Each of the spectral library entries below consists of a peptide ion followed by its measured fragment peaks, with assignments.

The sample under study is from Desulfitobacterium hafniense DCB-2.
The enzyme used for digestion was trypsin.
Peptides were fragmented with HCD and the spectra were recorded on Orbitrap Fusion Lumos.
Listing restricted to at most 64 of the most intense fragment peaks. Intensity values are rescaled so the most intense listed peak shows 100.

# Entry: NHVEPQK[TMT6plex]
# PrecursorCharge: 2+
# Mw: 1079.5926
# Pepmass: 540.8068
100.08 <3>
100.11 <4>
100.92 <4>
102.06 <3> imm. E
103.20 <3>
103.20 <4>
107.93 <3>
110.07 <34> imm. H
111.60 <4>
112.09 <4>
114.68 <3>
115.89 <5>
116.07 <18>
120.10 <4>
120.11 <5>
132.03 <4>
133.54 <4>
138.15 <4>
142.09 <4>
146.08 <7>
156.07 <4>
173.13 <7>
175.12 <5>
178.25 <37>
178.26 <21>
179.09 <6>
185.13 <5>
207.09 <6>
209.14 <8>
221.10 <7>
224.12 <8> a2
230.17 <25> cleaved tag
235.08 <64> b2-NH3
241.53 <5>
252.11 <100> b2
273.37 <5>
291.16 <6>
306.03 <6>
308.12 <5>
309.04 <5>
316.24 <5>
322.30 <6>
334.15 <11> b3-NH3
351.18 <31> b3
362.31 <5>
376.28 <22> y1
383.21 <9>
426.39 <6>
456.78 <5>
480.22 <9> b4
485.15 <6>
491.24 <5>
504.34 <10> y2
508.78 <7>
520.83 <6>
601.39 <83> y3
628.34 <11>
712.42 <21> y4-H2O
730.43 <33> y4
829.50 <22> y5
908.34 <7>
Confidence: secure, 98%

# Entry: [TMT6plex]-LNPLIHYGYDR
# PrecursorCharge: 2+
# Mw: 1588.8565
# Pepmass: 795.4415
110.07 <34> imm. H
116.07 <7>
136.08 <11> imm. Y
158.09 <5> y1-NH3
175.12 <41> y1
176.16 <7>
178.25 <34>
178.26 <5>
183.15 <5> int. PL-CO
188.16 <9>
211.15 <9> int. PL
221.09 <5> int. YG
230.17 <100> cleaved tag
251.15 <8> int. IH
273.12 <6> y2-NH3
273.14 <11> int. HY-CO
301.13 <17> int. HY
315.26 <44> a1
325.19 <10> int. NPL
334.22 <5>
342.27 <5>
343.26 <54> b1
358.15 <5> int. HYG
412.28 <4>
429.31 <12> a2
433.30 <5>
438.27 <6> int. NPLI
457.30 <53> b2
459.30 <7> b6²⁺
461.29 <7> int. PLIH
506.32 <9>
510.23 <11> y4
554.35 <12> b3
575.33 <5>
596.36 <4>
607.37 <10>
636.24 <6>
639.44 <24> a4
653.27 <6>
656.27 <6> y5-NH3
667.44 <48> b4
673.30 <15> y5
706.44 <4>
750.32 <10>
752.53 <9> a5
780.52 <48> b5
786.44 <5> parent-H2O²⁺
793.33 <13> y6-NH3
810.36 <20> y6
889.59 <5> a6
917.58 <8> b6
923.44 <16> y7
959.47 <15>
1036.53 <7> y8
1116.55 <10> y9-NH3
1133.58 <63> y9
1230.60 <10> y10-NH3
1247.62 <37> y10
1258.62 <5>
1360.71 <18>
1414.73 <7>
1431.74 <31>
1432.74 <47>
1435.75 <15>
Confidence: secure, 99%

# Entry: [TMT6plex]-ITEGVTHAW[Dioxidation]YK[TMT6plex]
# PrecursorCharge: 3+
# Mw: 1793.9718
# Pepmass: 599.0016
110.07 <100> imm. H
146.06 <2>
167.09 <4>
178.25 <4>
181.11 <6> int. HA-CO
183.06 <2>
193.11 <2>
195.09 <3>
209.10 <13> int. HA
211.12 <8> int. TH-CO
219.08 <2>
222.09 <2>
230.17 <31> cleaved tag
239.12 <10> int. TH
255.08 <3>
310.15 <5> int. THA
315.26 <8> a1
343.26 <14> b1
376.28 <34> y1
381.22 <2>
406.74 <2>
409.16 <2>
415.75 <6>
427.18 <4> int. HAW[Dioxidation]
444.31 <7> b2
461.27 <5>
462.26 <3>
470.28 <9>
474.25 <2>
475.27 <7> b7-H2O²⁺
483.26 <3> y5²⁺
484.28 <16> b7²⁺
505.80 <2>
519.80 <5> b8²⁺
520.30 <5> b8²⁺+i
538.34 <2>
539.34 <88> y2
545.35 <3> a3
565.32 <3>
573.35 <18> b3
593.33 <5>
594.35 <34>
620.33 <2>
628.83 <3> b9²⁺
629.33 <4> b9²⁺+i
630.37 <58> b4
665.39 <2>
701.44 <23> a5
729.44 <60> b5
739.40 <23> y3-H2O
757.41 <26> y3
786.46 <17>
786.49 <3>
802.49 <10> a6
810.44 <13> y4-H2O
812.48 <39> b6-H2O
819.44 <2>
828.45 <34> y4
830.49 <85> b6
939.55 <2> a7
965.51 <5> y5
967.55 <3> b7
1038.59 <2> b8
1066.56 <2> y6
Confidence: probable, 90%

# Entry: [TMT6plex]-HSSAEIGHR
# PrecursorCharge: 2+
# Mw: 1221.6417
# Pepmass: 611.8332
110.07 <63> imm. H
116.07 <13>
146.08 <7>
155.09 <8>
156.08 <5>
156.12 <9>
157.11 <5> y1-H2O
158.09 <18> y1-NH3
167.09 <17> int. GH-CO
173.15 <16>
175.12 <92> y1
176.16 <6>
178.06 <6>
178.25 <26>
186.15 <14>
188.16 <9>
195.09 <25> int. GH
230.17 <100> cleaved tag
230.18 <8>
252.15 <13>
274.13 <9>
278.13 <7>
295.15 <15> y2-NH3
308.17 <9> int. IGH
312.18 <9> y2
339.24 <22> a1
352.18 <22> y3-NH3
367.23 <42> b1
369.20 <14> y3
375.15 <7> int. SSAE
421.78 <31>
422.25 <5>
454.26 <22> b2
465.26 <12> y4-NH3
479.80 <5>
482.29 <49> y4
512.21 <5>
533.29 <5>
541.30 <22> b3
581.82 <10>
584.34 <12>
602.83 <13> parent-H2O²⁺
682.37 <7> y6
699.35 <5>
713.38 <22> a5
741.38 <73> b5
769.40 <21> y7
796.40 <5>
826.47 <6> a6
838.42 <7> y8-H2O
839.41 <8> y8-NH3
854.46 <21> b6
856.43 <82> y8
893.42 <5>
911.48 <44> b7
993.49 <51>
1007.50 <7>
1020.55 <15> a8
1047.51 <11>
1048.54 <7> b8
1050.51 <22>
1064.53 <55>
1065.53 <58>
1067.54 <95>
Confidence: secure, 99%